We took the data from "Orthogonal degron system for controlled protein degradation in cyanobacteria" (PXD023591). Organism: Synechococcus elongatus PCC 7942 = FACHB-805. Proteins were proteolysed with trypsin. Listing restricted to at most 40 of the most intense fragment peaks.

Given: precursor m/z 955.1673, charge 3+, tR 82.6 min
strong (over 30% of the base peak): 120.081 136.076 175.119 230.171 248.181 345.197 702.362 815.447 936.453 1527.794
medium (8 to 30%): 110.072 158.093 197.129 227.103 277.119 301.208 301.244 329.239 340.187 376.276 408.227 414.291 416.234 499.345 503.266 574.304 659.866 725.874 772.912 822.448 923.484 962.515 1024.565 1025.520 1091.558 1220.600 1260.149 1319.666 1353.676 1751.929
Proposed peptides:
1. [TMT6plex]-DASAQLFEEVPELLRPGGNAYTTR	secure, 99%
Modified residues: a TMT 6/10/11-plex tag on the N-terminus
Error: +3.0 ppm
Share of listed intensity explained: 74%
Bond coverage: 13 of 23
Protein: Allophycocyanin, beta subunit (apcF, O50209)
Protein positions: 54-77
Order not fixed by the main ion series: P11-E12, L13-R15, P16-T23
Matched peaks: cleaved tag = 230.171, y1 = 175.119, b5 = 702.362, imm(F) = 120.081, y9 = 936.453, b6 = 815.447, y14-NH3 = 1527.794, imm(Y) = 136.076, b1 = 345.197, b9 = 1220.600, y15^2 = 822.448, internal PE = 227.103, b4 = 574.304, y23^2 = 1260.149, b3 = 503.266, y12^2 = 659.866, b7 = 962.515, internal VP = 197.129, b8 = 1091.558, b2 = 416.234, y1-NH3 = 158.093, b10 = 1319.666, internal PEL = 340.187, internal FE = 277.119, y14^2 = 772.912